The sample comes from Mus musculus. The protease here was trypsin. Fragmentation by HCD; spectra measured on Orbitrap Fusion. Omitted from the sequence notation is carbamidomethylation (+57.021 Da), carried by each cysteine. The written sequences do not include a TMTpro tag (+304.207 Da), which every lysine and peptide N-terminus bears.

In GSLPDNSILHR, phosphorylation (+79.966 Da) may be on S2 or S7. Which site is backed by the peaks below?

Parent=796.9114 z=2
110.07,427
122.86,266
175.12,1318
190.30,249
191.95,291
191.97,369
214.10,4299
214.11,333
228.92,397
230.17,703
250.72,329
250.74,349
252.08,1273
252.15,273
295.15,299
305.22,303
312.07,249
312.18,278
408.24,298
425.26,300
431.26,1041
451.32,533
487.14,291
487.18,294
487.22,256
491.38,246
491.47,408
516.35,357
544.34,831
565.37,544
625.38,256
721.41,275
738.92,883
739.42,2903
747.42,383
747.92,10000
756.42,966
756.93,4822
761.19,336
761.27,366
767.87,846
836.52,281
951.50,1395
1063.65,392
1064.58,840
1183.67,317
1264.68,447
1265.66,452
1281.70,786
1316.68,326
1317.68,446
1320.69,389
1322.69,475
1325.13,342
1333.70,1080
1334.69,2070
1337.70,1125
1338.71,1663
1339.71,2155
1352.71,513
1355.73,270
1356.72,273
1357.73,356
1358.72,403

On the basis of y6 at 739.42, y8 at 951.50 and y9 at 1064.58, the site that fits is S2, not S7. The position is S2, as in GS[+79.9663]LPDNSILHR.

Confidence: secure
Marked peaks:
y1	175.12
y2	312.18
y3	425.26
y5	625.38
y6	739.42
y8	951.50
y9	1064.58
y2-NH3	295.15
y3-NH3	408.24
y6-H2O	721.41
b2-H3PO4	431.26
b3-H3PO4	544.34
b5-H3PO4	756.42
b9-H3PO4	1183.67
parent-H3PO4++	747.92
immonium H	110.07
intact tag	305.22